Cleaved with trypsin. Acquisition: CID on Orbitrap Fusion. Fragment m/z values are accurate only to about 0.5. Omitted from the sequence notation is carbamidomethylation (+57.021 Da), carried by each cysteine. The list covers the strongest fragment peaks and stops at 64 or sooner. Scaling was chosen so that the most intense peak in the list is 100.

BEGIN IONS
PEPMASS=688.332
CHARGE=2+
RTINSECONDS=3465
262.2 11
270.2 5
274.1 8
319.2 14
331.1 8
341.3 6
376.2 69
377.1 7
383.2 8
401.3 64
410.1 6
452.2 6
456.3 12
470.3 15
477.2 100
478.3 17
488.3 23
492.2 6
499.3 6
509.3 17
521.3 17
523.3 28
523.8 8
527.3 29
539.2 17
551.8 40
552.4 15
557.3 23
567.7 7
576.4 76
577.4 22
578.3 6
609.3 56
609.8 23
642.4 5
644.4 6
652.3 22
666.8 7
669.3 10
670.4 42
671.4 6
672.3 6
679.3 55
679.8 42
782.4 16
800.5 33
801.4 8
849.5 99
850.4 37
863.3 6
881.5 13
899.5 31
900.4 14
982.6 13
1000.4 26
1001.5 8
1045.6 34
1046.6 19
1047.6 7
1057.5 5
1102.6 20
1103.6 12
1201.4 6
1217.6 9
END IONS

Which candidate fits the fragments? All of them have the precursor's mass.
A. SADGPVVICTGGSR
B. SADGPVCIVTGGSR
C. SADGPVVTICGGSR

B, that is, SADGPVCIVTGGSR. Matched b and y ions: 19 for A, 21 for B and 17 for C.

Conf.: high
Assignments: y5 (477.2), y8 (849.5), y6 (576.4), y4 (376.2), y12++ (609.3), p-H2O++ (679.3), y11++ (551.8), y8 13C (850.4), y10 (1045.6), b8 (800.5), b9 (899.5), b6 (527.3), y10++ (523.3), b10 (1000.4), y6 13C (577.4), y11 (1102.6), y10 13C (1046.6), y5 13C (478.3), b6-H2O (509.3), b8-H2O (782.4), b9 13C (900.4), y3 (319.2), b9-H2O (881.5), b10-H2O (982.6), y11 13C (1103.6), y2 (262.2), b7-H2O (669.3), y12 (1217.6), b3 (274.1), b8 13C (801.4), b10 13C (1001.5), b4 (331.1), y4 13C (377.1), a6 (499.3), b5-H2O (410.1), y7-NH3 (672.3), b11 (1057.5)